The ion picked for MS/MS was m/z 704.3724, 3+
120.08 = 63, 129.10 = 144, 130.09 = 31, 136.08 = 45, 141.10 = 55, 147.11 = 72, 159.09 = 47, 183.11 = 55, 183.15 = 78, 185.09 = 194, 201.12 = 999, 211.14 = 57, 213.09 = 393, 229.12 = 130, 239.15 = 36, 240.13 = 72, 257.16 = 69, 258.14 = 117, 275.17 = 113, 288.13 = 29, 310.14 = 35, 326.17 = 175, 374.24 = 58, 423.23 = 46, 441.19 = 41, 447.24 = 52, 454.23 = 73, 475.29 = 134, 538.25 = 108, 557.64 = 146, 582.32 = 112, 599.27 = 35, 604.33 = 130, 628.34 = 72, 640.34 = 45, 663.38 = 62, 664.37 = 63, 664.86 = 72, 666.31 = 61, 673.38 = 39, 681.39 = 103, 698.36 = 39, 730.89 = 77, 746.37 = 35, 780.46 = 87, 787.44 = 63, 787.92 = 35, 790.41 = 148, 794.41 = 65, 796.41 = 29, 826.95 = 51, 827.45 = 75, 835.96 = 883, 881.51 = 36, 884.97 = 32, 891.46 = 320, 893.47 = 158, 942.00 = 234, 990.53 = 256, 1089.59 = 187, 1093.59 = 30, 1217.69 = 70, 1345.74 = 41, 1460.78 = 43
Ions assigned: y1 (147.11); y2 (275.17); y3 (374.24); y4 (475.29); y5 (604.33); y6 (790.41); y7 (891.46); y8 (990.53); y9 (1089.59); y10 (1217.69); y11 (1345.74); y11++ (673.38); y12 (1460.78); y12++ (730.89); y13++ (787.44); y14++ (835.96); y15++ (893.47); y16++ (942.00); y16+++ (628.34); b2 (229.12); b3 (326.17); b4 (441.19); b5 (538.25); y1-H2O (129.10); y1-NH3 (130.09); y2-H2O (257.16); y2-NH3 (258.14); y11-H2O++ (664.37); y11-NH3++ (664.86); y14-H2O++ (826.95); y14-NH3++ (827.45); a2 (201.12); int LP-CO (183.15); int PD-CO (185.09); int LP (211.14); int PD (213.09); int TW (288.13); int PDP (310.14); int LPDP (423.23); int PLDQ (454.23); int PLDQK (582.32); int PDPLDQ (666.31); int PLDQKV (681.39); W immonium (159.09)
Top hit: DLPDPLDQKVVTWETVQK (0.99)
Mods: none
Chemical formula: C95H151N23O31
Backbone bonds with an ion: 16 of 17
Neutral mass: 2110.095 Da

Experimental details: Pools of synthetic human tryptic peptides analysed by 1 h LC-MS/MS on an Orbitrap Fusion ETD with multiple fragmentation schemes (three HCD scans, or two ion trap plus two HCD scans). The sample: run type: standard. Fragmentation type: HCD. Source: synthetic peptides.